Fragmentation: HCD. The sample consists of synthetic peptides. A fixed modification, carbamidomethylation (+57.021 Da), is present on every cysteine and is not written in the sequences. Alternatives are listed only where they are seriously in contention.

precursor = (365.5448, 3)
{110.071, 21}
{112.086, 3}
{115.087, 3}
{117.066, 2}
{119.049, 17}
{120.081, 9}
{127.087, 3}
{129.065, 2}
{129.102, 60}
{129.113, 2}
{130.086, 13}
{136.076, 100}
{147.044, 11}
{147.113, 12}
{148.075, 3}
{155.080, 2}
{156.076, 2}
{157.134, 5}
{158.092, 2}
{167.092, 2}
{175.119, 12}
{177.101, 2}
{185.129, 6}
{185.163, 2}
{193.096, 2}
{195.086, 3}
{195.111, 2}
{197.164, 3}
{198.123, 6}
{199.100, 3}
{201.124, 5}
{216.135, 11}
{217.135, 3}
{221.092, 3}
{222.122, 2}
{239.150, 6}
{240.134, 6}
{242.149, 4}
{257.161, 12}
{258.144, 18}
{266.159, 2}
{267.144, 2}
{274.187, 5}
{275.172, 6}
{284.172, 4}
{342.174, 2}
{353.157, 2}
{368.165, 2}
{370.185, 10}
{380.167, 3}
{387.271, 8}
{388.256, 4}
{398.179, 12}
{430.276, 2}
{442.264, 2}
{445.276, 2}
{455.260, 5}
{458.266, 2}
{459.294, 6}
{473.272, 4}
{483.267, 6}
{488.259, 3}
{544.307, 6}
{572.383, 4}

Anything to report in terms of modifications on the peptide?
No, none.

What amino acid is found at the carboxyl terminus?
Lysine, symbol K.

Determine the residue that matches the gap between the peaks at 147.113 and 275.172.
Here the gap is 128.059, a match for glutamine (Q) with its residue mass of 128.059.

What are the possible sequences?
YGSSKIAIQK 99%

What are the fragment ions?
129.102 is y1-H2O, 130.086 is y1-NH3, 136.076 is immonium Y, 147.113 is y1, 193.096 is a2, 221.092 is b2, 257.161 is y2-H2O, 258.144 is y2-NH3, 275.172 is y2, 388.256 is y3, 442.264 is y4-NH3, 459.294 is y4, 572.383 is y5

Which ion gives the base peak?
At m/z 136.076 the ion is immonium Y, which denotes the immonium ion of tyrosine.

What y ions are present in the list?
y1, y2, y3, y4 and y5.

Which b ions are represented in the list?
b2.

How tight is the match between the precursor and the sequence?
The mass error is -0.5 ppm, as the calculated m/z is 365.5450.